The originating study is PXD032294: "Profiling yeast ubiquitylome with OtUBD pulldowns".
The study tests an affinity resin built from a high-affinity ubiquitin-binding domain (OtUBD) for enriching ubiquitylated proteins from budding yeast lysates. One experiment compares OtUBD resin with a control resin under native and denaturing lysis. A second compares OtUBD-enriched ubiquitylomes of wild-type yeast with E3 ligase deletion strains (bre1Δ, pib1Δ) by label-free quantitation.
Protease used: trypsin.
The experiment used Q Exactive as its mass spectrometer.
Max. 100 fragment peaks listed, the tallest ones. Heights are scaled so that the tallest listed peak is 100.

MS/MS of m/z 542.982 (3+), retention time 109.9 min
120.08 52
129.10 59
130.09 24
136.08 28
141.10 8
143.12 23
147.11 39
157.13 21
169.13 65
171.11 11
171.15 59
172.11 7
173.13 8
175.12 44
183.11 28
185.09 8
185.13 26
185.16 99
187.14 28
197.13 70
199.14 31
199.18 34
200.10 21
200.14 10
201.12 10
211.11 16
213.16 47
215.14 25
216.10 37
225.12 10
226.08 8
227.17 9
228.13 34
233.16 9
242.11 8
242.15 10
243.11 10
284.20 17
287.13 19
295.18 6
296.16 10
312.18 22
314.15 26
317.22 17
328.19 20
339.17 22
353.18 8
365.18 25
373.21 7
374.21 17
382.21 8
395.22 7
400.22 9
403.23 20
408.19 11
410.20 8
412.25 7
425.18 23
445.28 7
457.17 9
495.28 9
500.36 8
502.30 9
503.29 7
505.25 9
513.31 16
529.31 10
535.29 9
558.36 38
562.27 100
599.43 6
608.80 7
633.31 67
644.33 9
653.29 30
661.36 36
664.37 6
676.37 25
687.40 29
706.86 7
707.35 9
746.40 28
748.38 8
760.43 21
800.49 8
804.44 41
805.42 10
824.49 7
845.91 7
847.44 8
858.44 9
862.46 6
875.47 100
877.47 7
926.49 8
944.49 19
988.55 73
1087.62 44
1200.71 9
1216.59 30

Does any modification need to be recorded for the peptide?
None to report.

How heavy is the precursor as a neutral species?
1625.924 Da. Working: subtract the proton mass 1.00728 from the m/z, then multiply by 3.

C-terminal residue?
K (lysine).

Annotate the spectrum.
y1 = 147.11 | y3 = 373.21 | y4 = 529.31 | y5 = 676.37 | y6 = 804.44 | y7 = 875.47 | y8 = 988.55 | y9 = 1087.62 | y10 = 1200.71 | b2 = 228.13 | y1-H2O = 129.10 | y1-NH3 = 130.09 | y7-NH3 = 858.44 | b2-NH3 = 211.11 | b3-NH3 = 339.17 | b4-NH3 = 410.20 | a2 = 200.14 | internal AIV = 284.20 | internal NQA = 314.15 | internal QAIV = 412.25 | Imm-F = 120.08

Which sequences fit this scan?
LNQAIVLAQFRPEK
Confidence in the match: 0.99

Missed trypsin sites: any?
No site was missed.